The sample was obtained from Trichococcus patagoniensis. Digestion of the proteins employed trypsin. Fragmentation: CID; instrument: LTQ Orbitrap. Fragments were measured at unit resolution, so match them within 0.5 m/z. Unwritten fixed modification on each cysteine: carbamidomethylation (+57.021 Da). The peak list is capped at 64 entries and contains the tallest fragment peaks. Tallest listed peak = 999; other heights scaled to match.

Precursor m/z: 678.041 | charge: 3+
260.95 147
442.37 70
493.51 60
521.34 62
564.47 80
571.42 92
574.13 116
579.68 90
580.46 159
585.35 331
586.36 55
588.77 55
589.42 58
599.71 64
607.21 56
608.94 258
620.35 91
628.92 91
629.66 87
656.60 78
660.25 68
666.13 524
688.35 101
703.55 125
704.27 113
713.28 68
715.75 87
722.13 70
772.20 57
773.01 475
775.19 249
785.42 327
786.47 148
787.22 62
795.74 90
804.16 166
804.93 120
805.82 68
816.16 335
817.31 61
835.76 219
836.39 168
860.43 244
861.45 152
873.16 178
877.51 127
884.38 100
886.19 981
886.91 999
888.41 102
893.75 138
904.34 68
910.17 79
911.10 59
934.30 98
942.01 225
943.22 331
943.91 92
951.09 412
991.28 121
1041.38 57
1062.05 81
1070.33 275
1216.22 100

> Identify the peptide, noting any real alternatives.
TKIVCTIGPASESVETLVK [near certain]

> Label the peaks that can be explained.
521.34 is b(10)^2, 564.47 is b(11)^2, 574.13 is a(5), 580.46 is y(11)^2, 599.71 is y(12)-H2O^2, 608.94 is y(12)^2, 620.35 is b(12)-H2O^2, 628.92 is b(12)^2, 688.35 is y(6), 713.28 is b(14)-H2O^2, 715.75 is y(14)^2, 722.13 is b(14)^2, 775.19 is y(7), 795.74 is y(15)^2, 816.16 is b(7), 817.31 is b(7) isotope, 836.39 is y(16)-H2O^2, 873.16 is b(8), 893.75 is b(17)^2, 904.34 is y(8), 934.30 is b(18)-H2O^2, 943.22 is b(18)^2, 991.28 is y(9), 1041.38 is b(10), 1216.22 is y(12)

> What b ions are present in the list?
b7, b8, b10, b11, b12, b14, b17 and b18.